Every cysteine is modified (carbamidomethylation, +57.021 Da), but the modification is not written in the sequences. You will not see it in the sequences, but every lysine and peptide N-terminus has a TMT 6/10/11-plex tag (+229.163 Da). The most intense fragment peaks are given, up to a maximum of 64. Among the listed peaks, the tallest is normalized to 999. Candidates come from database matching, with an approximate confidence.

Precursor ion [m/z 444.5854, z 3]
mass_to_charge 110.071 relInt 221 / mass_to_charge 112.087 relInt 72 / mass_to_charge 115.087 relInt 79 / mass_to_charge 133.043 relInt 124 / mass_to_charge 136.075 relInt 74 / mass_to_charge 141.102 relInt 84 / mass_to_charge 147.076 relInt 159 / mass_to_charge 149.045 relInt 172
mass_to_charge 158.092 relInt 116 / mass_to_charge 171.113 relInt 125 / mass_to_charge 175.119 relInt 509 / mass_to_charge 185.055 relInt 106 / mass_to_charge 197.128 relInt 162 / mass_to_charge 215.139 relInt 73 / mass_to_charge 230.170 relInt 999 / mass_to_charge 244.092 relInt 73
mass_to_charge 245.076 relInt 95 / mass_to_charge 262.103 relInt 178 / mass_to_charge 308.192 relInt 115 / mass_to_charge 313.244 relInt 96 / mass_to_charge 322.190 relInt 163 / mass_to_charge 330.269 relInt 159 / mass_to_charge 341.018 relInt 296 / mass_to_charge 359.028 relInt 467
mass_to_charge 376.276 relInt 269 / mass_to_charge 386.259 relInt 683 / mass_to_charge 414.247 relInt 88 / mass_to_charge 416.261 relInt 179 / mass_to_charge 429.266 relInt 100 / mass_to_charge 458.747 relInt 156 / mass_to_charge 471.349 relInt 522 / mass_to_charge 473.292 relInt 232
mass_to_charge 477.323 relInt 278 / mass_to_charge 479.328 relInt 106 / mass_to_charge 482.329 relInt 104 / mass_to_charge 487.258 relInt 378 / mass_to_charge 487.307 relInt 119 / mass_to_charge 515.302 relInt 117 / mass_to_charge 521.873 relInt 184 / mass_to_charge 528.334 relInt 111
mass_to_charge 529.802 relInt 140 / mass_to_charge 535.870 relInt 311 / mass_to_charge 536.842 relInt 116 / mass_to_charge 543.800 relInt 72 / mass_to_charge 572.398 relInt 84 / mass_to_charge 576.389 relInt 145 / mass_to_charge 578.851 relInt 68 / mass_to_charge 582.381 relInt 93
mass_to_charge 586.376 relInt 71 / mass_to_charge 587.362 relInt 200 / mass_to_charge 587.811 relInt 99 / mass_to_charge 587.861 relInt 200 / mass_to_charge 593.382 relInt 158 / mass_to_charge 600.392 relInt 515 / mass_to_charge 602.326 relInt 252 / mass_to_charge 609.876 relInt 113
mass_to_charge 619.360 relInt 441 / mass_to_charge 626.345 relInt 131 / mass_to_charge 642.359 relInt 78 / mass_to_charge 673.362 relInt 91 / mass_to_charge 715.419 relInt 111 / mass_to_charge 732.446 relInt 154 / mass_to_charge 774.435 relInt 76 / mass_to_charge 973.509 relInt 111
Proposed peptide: RICAGEGLAR
Estimated confidence: 0.98
PTMs: only the fixed ones
Chemical formula: C52[13C]4H99N18[15N]O16S
Calculated mass: 1330.7342 Da
Mass error: +0.1 ppm
Share of listed intensity explained: 27%
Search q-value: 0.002
Residues the ladder does not order: R1-C3, G5-E6
What each peak is: 112.087 imm. R-NH3, 133.043 imm. C(cam), 158.092 y1-NH3, 175.119 y1, 230.170 cleaved tag, 416.261 y4, 458.747 b6^2, 482.329 b2-NH3, 487.258 b7^2, 543.800 b8^2, 602.326 y6, 642.359 b3-NH3, 673.362 y7, 973.509 b7

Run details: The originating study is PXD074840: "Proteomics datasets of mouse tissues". The sample under study is from Mus musculus. Digest: trypsin. Fragmentation by HCD; spectra measured on Orbitrap Exploris 240.